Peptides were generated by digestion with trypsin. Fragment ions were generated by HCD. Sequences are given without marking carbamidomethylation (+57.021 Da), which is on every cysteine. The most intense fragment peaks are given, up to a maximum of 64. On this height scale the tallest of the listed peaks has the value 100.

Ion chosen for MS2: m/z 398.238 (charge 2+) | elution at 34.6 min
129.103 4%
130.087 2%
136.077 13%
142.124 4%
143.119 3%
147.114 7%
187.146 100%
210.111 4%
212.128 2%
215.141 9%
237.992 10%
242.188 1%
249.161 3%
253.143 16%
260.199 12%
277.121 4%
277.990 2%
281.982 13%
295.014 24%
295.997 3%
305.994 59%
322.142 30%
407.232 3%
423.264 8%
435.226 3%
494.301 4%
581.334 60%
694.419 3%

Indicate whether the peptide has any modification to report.
No reportable modification.

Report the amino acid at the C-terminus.
K, that is, lysine.

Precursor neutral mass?
The neutral mass is 794.461 Da, from (m/z − 1.00728) × 2.

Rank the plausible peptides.
  TISAYIK [very high, 99%]

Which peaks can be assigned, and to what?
{"a2": 187.146, "y5": 581.334, "internal SAY": 322.142, "immonium Y": 136.077, "y2": 260.199, "b2": 215.141, "y3": 423.264, "y1": 147.114, "y1-H2O": 129.103, "y4": 494.301, "internal ISAY": 435.226, "y6": 694.419, "y1-NH3": 130.087, "y2-H2O": 242.188}

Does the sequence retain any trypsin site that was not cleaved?
None.